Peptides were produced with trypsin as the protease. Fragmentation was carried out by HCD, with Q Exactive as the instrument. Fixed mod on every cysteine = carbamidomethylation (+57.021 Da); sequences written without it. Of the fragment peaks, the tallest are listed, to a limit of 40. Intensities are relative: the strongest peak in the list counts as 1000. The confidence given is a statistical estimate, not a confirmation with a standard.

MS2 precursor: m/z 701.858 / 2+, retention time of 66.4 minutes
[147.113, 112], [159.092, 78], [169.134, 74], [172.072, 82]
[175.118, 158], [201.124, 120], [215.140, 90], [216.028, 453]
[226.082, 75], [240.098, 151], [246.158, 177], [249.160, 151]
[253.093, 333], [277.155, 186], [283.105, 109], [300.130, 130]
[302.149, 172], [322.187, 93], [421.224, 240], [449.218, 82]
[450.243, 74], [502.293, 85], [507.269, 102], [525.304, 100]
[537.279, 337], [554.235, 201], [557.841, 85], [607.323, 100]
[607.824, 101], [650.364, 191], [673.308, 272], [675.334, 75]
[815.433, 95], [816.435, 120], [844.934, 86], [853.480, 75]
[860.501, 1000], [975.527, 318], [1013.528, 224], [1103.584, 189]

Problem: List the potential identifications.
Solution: GNQQDPLLSQFR
Confidence in the match: 0.99

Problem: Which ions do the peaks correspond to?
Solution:
  172.072 b(2)
  175.118 y(1)
  201.124 int(LS)
  283.105 b(3)-NH3
  300.130 b(3)
  322.187 y(2)
  450.243 y(3)
  537.279 y(4)
  607.323 y(10)-H2O 2+
  607.824 y(10)-H2O 2+ isotope
  650.364 y(5)
  860.501 y(7)
  975.527 y(8)
  1103.584 y(9)

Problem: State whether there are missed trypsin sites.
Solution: No missed sites.

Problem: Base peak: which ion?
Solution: You are looking at y(7) at m/z 860.501, which corresponds to the last 7 residues (PLLSQFR), charge 1+.

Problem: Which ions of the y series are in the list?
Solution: y1, y2, y3, y4, y5, y7, y8 and y9.